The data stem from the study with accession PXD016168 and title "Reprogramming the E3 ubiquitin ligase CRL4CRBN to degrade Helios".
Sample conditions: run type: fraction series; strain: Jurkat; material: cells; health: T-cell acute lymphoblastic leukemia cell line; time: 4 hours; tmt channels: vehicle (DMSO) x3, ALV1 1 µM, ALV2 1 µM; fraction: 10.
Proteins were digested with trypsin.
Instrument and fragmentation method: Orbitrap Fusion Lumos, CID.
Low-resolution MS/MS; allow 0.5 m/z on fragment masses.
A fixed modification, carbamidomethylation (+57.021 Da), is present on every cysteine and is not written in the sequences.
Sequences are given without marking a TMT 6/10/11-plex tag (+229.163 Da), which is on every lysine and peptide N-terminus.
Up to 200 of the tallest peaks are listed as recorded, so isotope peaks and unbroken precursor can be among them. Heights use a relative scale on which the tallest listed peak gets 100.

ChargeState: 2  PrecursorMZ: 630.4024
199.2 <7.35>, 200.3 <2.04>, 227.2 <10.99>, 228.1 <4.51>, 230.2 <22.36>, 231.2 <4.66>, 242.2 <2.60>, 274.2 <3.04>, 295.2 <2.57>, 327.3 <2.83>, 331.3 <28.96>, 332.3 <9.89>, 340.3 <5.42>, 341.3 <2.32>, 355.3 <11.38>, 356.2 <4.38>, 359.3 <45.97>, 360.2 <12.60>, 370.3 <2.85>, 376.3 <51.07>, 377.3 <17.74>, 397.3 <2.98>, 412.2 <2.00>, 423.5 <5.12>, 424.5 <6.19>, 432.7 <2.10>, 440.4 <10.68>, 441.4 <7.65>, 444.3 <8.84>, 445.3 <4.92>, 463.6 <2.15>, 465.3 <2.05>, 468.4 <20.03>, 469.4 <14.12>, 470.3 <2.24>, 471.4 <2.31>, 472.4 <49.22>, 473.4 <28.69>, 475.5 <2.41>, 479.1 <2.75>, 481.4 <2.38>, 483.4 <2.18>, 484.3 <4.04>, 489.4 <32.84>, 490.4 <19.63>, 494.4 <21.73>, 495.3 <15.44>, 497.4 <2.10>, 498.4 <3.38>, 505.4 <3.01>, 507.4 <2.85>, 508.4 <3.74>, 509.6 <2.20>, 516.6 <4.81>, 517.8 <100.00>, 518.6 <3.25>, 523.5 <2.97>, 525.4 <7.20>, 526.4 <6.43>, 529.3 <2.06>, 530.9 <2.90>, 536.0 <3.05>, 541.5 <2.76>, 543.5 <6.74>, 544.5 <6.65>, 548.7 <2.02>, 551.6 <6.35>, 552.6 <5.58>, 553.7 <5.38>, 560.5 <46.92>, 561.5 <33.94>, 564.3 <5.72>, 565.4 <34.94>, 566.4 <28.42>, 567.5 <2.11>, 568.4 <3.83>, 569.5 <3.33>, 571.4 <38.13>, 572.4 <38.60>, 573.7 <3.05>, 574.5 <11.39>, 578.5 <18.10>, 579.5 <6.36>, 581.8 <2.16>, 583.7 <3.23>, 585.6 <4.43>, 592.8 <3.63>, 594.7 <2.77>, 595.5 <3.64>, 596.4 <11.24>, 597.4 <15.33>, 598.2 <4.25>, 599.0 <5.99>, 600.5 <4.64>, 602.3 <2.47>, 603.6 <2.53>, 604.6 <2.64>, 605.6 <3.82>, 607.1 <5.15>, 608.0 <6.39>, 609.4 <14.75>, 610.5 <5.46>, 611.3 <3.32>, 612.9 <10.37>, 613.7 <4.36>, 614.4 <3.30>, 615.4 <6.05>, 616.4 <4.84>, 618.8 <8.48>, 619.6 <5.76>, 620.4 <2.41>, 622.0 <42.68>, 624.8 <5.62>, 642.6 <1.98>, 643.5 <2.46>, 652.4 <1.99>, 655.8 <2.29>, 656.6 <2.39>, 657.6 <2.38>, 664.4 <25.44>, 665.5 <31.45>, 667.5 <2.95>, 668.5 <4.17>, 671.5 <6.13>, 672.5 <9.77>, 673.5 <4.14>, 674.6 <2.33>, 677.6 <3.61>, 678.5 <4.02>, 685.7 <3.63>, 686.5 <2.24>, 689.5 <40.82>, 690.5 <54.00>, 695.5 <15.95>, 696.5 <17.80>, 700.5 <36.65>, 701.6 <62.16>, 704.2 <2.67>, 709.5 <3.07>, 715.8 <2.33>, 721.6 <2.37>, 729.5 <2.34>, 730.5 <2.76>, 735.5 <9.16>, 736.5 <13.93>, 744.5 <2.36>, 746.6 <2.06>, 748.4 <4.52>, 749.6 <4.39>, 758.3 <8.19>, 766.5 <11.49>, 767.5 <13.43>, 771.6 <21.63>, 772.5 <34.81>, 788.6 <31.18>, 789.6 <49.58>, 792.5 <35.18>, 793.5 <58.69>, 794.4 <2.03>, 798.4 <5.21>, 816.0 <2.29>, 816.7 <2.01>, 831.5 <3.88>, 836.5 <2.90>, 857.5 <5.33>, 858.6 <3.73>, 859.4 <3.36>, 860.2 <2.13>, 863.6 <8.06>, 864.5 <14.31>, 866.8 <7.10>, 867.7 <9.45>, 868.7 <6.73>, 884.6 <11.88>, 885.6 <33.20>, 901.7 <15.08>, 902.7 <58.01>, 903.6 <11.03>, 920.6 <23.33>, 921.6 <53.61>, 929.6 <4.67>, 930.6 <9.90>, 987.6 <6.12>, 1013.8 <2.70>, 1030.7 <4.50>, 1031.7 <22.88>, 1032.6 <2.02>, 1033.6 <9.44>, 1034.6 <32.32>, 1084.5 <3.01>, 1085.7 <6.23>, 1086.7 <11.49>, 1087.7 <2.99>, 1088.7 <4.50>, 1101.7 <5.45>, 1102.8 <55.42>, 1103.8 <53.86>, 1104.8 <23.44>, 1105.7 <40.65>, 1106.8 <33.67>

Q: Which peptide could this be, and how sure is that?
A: ELVEALK [almost certain]

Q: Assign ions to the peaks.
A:
331.3 a1
359.3 b1
360.2 b1+i
376.3 y1
377.3 y1+i
444.3 a2
471.4 y2-H2O
472.4 b2
489.4 y2
560.5 y3
571.4 b3
671.5 y4-H2O
672.5 y4-NH3 or a4
689.5 y4
700.5 b4
771.6 b5
788.6 y5
884.6 b6
901.7 y6

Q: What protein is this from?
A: Centrosomal protein of 290 kDa (CEP290, O15078), residues 440 to 446.

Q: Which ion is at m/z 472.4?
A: That's b2 at m/z 472.4, in other words the first 2 residues (EL), charge 1+.